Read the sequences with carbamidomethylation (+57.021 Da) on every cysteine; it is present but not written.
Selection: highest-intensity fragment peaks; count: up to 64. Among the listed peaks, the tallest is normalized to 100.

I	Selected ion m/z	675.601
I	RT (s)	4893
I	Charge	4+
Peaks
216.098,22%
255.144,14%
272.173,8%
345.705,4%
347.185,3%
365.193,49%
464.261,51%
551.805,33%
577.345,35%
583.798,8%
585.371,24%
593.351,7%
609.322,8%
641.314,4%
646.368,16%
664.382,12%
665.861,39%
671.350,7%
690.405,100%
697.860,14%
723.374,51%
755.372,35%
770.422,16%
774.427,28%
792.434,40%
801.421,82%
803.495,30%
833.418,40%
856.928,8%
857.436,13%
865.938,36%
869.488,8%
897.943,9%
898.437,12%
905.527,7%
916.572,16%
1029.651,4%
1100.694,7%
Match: NLHVLSQLEGVDLDM[Oxidation]YRDTVLPR, 0.99
PTMs: oxidation on M15
Bond coverage: 13 of 22
Order not fixed by the main ion series: N1-H3, G10-V11, M15-D18, T19-L21, P22-R23
Fragment annotation: 216.098 is SQ internal, 255.144 is y2-NH3, 272.173 is y2, 347.185 is b3-H2O, 365.193 is b3, 464.261 is b4, 551.805 is y9-CH4SO(2+), 577.345 is b5, 583.798 is y9(2+), 585.371 is y5, 641.314 is y10(2+), 646.368 is b6-H2O, 664.382 is b6, 665.861 is y11-CH4SO(2+), 671.350 is precursor-NH3(4+), 697.860 is y11(2+), 723.374 is y12-CH4SO(2+), 755.372 is y12(2+), 774.427 is b7-H2O, 792.434 is b7, 801.421 is y14-CH4SO(2+), 833.418 is y14(2+), 865.938 is y15-CH4SO(2+), 897.943 is y15(2+), 898.437 is y15(2+) M+1, 905.527 is b8

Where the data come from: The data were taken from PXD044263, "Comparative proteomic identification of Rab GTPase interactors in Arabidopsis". The sample was obtained from Arabidopsis thaliana. Recorded for this sample: strain: Col-0; material: roots; treatment: naphthyl acetic acid; dose: 5 µM; time: 3 days after treatment (17 days growth); medium: 0.3x Murashige and Skoog, 1% sucrose, liquid; extract: anti-GFP co-immunoprecipitation of crosslinked microsomes. Protease: trypsin. MS instrument: Q Exactive.